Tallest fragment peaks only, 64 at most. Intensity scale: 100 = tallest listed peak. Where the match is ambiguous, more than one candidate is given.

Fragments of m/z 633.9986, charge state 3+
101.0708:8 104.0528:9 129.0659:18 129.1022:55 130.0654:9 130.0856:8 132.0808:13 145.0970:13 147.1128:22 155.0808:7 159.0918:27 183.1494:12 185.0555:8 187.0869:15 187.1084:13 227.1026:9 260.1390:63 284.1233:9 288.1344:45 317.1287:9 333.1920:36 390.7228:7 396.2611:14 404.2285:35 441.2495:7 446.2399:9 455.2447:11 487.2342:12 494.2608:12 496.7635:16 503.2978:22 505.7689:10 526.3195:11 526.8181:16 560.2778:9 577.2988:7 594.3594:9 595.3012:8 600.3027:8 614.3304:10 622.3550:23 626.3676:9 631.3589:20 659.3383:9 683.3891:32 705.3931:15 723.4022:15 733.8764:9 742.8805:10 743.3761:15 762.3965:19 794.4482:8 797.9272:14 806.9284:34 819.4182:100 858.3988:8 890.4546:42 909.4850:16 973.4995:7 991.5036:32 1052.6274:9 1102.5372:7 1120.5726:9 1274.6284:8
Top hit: TWKPLGPETAGMQVAWK, 0.99
Modified residues: none; Calculated mass: 1898.9713 Da; Bonds covered: 14 of 16; Species: Akkermansia muciniphila
Annotation: 147.1128 (y1), 333.1920 (y2), 404.2285 (y3), 503.2978 (y4), 631.3589 (y5), 762.3965 (y6), 819.4182 (y7), 890.4546 (y8), 991.5036 (y9), 1274.6284 (y12), 742.8805 (y14^2+), 806.9284 (y15^2+), 288.1344 (b2), 626.3676 (b5), 683.3891 (b6), 390.7228 (b7^2+), 909.4850 (b8), 455.2447 (b8^2+), 505.7689 (b9^2+), 129.1022 (y1-18), 130.0856 (y1-17), 614.3304 (y5-17), 973.4995 (y9-18), 1102.5372 (y10-18), 600.3027 (y11-18^2+), 733.8764 (y14-18^2+), 797.9272 (y15-18^2+), 446.2399 (b8-18^2+), 496.7635 (b9-18^2+), 1120.5726 (b11-18), 260.1390 (a2), 129.0659 (int AG), 155.0808 (int GP), 227.1026 (int PE), 284.1233 (int GPE), 317.1287 (int GMQ), 396.2611 (int KPLG), 494.2608 (int PLGPE), 101.0708 (Q immonium), 104.0528 (M immonium), 159.0918 (W immonium), 743.3761 (y14^2+ isotope)

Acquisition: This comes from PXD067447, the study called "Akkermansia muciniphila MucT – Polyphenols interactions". Origin (species): Akkermansia muciniphila ATCC BAA-835. Sample details: strain: MucT (ATCC BAA-835); material: cells; medium: basal medium; treatment: vehicle control; time: 12 h. Protein digestion was performed with trypsin. Mass spectrometer Orbitrap Exploris 480, fragmentation HCD.